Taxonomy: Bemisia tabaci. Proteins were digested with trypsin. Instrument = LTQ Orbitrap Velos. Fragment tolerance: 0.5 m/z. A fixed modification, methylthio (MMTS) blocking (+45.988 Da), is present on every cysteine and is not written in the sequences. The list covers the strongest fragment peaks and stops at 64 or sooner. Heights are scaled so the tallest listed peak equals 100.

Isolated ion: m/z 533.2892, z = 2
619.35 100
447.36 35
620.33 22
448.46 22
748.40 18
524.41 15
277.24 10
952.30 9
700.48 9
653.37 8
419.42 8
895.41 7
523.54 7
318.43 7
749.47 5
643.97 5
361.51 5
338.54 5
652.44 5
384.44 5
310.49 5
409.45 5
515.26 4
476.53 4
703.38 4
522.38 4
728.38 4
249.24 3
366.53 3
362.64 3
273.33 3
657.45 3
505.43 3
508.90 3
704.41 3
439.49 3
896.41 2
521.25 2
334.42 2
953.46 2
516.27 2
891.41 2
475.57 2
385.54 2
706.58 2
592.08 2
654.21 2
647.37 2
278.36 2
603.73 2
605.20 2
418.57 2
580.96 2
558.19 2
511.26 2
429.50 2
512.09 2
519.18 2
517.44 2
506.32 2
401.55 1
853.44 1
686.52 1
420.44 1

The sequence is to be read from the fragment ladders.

The precursor ion at m/z 533.2892 carries charge 2+, so its neutral mass is 1064.564 Da.

y series, read from the C-terminus, starting from water plus a proton (19.018):
y? 409.45: +390.43 = residues not identified by this step
y? 522.38: +112.93 = L/I
y? 619.35: +96.97 = P
y? 748.40: +129.05 = E
y? 895.41: +147.01 = F
y? 952.30: +56.89 = G
Gap between the last y ion and the whole peptide (MH+): 113.27 = L/I

b ions, from the N-terminus, starting at a proton (1.007):
b? 318.43: +317.42 = tentatively M + W, order unknown
b? 447.36: +128.93 = E
b? 657.45: +210.09 = tentatively L/I + P, order unknown
b? 728.38: +70.93 = A
b? 891.41: +163.03 = Y
Remaining mass between the last b ion and MH+ - H2O: 156.15 = R

The matching sequence is LGFEPLAYR, which has a calculated mass of 1064.565 Da. The steps do not tell L from I, so the letters chosen there are not shown by the ladders.

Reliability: confident, 99%
Fragment assignments: {"b3": 318.43, "y3": 409.45, "b4": 447.36, "y4-NH3": 505.43, "y4": 522.38, "parent-H2O++": 524.41, "y5": 619.35, "y5 isotope": 620.33, "b6": 657.45, "a7": 700.48, "b7": 728.38, "y6": 748.40, "y6 isotope": 749.47, "b8": 891.41, "y7": 895.41, "y7 isotope": 896.41, "y8": 952.30, "y8 isotope": 953.46}